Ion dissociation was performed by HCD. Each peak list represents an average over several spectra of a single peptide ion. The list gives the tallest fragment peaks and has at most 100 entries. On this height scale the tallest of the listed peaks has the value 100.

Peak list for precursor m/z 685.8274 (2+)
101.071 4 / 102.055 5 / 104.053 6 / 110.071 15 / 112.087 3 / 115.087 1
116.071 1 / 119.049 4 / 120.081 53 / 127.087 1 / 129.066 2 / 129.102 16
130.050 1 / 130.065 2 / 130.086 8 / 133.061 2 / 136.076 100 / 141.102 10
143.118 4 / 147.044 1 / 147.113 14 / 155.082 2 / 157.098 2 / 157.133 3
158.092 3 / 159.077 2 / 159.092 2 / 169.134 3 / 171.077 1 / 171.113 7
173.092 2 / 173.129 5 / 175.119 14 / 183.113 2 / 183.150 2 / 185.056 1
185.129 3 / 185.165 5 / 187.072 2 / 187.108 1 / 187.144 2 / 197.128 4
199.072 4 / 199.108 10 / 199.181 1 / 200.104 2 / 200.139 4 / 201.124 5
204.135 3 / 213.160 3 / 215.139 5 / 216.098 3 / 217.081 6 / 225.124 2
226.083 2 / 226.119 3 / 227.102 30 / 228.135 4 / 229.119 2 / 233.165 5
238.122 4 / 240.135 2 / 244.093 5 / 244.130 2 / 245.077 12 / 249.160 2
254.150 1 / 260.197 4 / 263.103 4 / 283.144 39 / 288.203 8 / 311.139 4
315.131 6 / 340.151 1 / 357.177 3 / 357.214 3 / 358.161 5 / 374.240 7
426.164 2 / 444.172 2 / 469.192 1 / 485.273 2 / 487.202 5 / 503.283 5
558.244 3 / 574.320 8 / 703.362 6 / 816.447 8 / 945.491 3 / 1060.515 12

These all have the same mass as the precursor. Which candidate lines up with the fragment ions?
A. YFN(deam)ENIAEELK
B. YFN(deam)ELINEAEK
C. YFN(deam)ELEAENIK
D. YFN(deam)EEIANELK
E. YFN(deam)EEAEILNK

C

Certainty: 99%
Peak labels: imm E 102.055; imm F 120.081; y1-H2O 129.102; y1-NH3 130.086; imm Y 136.076; y1 147.113; internal NI-CO 200.139; internal EN-CO 216.098; internal N(deam)E-CO 217.081; internal EN-H2O 226.083; internal NI 228.135; internal EN 244.093; internal N(deam)E 245.077; y2 260.197; internal FN(deam) 263.103; a2 283.144; b2 311.139; internal AEN 315.131; internal N(deam)EL-H2O 340.151; internal ENI 357.177; y3-NH3 357.214; internal N(deam)EL 358.161; y3 374.240; b3 426.164; internal EAEN 444.172; y4-H2O 485.273; internal N(deam)ELE 487.202; y4 503.283; y5 574.320; y6 703.362; y7 816.447; y8 945.491; y9 1060.515